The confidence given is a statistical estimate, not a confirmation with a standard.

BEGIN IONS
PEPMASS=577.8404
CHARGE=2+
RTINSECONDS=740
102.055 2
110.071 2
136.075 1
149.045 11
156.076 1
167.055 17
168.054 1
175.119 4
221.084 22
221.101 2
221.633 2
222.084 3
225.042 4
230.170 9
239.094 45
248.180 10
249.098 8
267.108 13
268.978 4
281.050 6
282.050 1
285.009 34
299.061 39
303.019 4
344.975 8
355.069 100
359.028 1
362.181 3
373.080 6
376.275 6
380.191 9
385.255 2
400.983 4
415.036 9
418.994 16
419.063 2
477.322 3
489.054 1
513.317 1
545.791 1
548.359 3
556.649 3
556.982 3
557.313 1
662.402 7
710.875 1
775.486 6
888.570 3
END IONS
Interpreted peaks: 267.108 b2, 380.191 b3, 230.170 cleaved tag, 249.098 b2-H2O, 662.402 y4, 775.486 y5, 376.275 y1, 362.181 b3-H2O, 888.570 y6, 548.359 y3, 477.322 y2, 110.071 immonium H, 102.055 a1, 513.317 y7++
Match: EHIINATK[TMT6plex] (90%)
Modifications: a TMT 6/10/11-plex tag on K8
Mass error: +0.4 ppm
Bond coverage: 7 of 7
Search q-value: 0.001
Protein: Xanthine dehydrogenase family protein subunit M (DQK91_14280, A0A6P1ZIL5)
Residues: 40-47
Taxon: Oceanidesulfovibrio marinus
Precursor neutral mass: 1153.666 Da

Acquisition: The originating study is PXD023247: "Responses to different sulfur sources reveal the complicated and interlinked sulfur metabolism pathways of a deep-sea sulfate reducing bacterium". Organism(s): Oceanidesulfovibrio marinus. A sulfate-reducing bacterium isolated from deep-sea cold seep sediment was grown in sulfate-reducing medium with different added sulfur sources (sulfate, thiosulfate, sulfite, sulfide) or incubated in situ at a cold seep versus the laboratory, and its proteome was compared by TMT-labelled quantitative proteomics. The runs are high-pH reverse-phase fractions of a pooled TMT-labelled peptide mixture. Sample conditions: run type: fraction series; strain: CS1; material: cells. Proteins were cut into peptides with trypsin. Data were collected with HCD fragmentation on Q Exactive Plus.